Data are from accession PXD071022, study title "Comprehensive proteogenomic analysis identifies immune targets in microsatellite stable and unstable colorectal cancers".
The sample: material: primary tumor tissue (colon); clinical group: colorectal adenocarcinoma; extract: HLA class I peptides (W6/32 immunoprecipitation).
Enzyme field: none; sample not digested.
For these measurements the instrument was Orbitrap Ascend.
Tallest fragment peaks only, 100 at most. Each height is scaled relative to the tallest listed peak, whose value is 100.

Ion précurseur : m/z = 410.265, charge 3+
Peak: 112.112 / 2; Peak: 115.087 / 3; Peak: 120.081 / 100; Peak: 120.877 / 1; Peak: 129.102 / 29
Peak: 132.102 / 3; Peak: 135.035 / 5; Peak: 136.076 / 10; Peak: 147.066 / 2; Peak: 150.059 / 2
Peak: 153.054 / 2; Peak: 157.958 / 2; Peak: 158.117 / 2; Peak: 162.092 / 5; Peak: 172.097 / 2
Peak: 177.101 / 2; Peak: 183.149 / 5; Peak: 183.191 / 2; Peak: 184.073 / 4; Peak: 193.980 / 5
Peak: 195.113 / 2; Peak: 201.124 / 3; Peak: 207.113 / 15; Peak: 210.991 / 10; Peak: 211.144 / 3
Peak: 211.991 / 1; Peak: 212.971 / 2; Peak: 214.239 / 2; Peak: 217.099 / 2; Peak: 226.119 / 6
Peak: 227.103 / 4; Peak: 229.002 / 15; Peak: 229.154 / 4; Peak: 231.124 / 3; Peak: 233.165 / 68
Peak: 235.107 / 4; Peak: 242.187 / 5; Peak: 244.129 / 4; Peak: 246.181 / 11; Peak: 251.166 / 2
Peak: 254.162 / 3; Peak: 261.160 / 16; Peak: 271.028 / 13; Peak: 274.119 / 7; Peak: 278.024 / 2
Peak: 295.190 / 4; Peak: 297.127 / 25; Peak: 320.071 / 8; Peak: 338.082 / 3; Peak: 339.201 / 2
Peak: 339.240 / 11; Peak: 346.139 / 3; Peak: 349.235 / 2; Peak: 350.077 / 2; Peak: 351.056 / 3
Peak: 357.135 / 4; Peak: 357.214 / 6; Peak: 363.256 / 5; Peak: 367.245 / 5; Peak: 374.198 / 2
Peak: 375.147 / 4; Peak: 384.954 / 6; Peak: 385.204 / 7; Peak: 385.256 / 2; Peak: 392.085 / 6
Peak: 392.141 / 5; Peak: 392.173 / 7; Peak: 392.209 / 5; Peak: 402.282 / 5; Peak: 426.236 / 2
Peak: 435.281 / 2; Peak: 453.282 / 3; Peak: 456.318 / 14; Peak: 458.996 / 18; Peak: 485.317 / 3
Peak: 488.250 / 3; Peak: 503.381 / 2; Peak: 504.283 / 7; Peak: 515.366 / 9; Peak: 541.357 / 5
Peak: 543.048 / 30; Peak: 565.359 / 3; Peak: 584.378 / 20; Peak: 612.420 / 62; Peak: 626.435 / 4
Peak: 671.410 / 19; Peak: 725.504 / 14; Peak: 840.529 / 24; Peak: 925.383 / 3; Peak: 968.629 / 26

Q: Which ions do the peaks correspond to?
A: 246.181: y2+; 402.282: y3+; 515.366: y4+; 612.420: y5+; 725.504: y6+; 363.256: y6++; 840.529: y7+; 968.629: y8+; 541.357: y9++; 261.160: b2+; 504.283: b4+; 229.154: y2-NH3+; 385.256: y3-NH3+; 244.129: b4-NH3++; 233.165: a2+; 183.149: int. LP-CO; 211.144: int. LP; 242.187: int. IK; 357.214: int. IKD; 367.245: int. PIR; 120.081: imm(F)

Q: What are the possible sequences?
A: FIKDLPIRKV, probability 99%

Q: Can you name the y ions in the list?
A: y2, y3, y4, y5, y6, y7, y8 and y9.

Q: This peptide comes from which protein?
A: DNA polymerase kappa (POLK, Q9UBT6), residues 345 to 354.